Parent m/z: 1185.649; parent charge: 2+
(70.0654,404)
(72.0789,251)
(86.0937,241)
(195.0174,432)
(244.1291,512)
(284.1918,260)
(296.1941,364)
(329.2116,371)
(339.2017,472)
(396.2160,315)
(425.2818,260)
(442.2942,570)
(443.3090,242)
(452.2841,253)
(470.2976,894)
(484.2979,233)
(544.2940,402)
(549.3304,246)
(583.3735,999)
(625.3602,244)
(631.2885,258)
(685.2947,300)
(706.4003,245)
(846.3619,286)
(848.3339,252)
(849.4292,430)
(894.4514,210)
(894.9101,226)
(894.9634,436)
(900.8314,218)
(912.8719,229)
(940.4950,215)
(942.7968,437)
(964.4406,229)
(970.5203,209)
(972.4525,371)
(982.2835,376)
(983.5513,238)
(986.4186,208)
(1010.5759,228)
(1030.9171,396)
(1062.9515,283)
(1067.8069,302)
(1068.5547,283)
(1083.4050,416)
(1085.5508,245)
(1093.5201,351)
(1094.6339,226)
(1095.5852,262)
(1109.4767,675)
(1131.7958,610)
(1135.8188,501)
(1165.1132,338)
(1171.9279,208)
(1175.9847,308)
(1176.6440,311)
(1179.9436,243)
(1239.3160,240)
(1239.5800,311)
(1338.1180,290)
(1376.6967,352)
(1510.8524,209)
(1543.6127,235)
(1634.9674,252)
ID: GVSILLPTDVVIADKFAPDANSK, probability 60%
Precursor neutral mass: 2369.283 Da
Interpreted peaks: immonium P = 70.0654; immonium V = 72.0789; immonium L/I = 86.0937; b3 = 244.1291; internal-VIA = 284.1918; b4-H2O = 339.2017; a5 = 442.2942; b5-H2O = 452.2841; b5 = 470.2976; b6 = 583.3735; y6 = 631.2885; y7-NH3 = 685.2947; y17^2 = 894.4514; b11 = 1094.6339; precursor-H2O^2 = 1176.6440

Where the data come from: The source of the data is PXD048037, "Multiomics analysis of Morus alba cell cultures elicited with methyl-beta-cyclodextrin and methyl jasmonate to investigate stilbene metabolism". The sample was taken from Morus alba. Recorded for this sample: material: suspension culture cells; extract: total protein, phenol extraction, tryptic digest. Protease: trypsin. Mass spectrometer 6550 iFunnel Q-TOF LC/MS, fragmentation CID.